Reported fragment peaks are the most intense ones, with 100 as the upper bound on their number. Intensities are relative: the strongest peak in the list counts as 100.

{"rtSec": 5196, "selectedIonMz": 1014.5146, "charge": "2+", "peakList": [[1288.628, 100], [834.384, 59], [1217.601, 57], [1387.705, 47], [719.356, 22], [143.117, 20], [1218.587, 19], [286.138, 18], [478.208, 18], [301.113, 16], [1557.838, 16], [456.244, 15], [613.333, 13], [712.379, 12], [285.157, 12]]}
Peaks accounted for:
y6 719.36
y7 +D 834.38
y11 1217.60
y12 +A 1288.63
y13 +V 1387.71
a2 143.12
int VGQ 285.16
int DGL 286.14
int GQD 301.11
int VDIQ 456.24
Assignment: AVGQDGLVAGQVVDIQSEDK
Confidence: fairly confident, 90%
PTMs: none | Elemental formula: C85H142N24O33 | Precursor error: -1.2 ppm | Backbone bonds with an ion: 5 of 19 | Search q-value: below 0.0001 | Protein's organism: Chlamydomonas reinhardtii | Precursor neutral mass: 2027.015 Da

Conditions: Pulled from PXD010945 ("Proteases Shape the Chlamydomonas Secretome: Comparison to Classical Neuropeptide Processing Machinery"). In terms of species, the sample is from Chlamydomonas reinhardtii. Proteolysis was carried out with trypsin. Instrument = Orbitrap Fusion.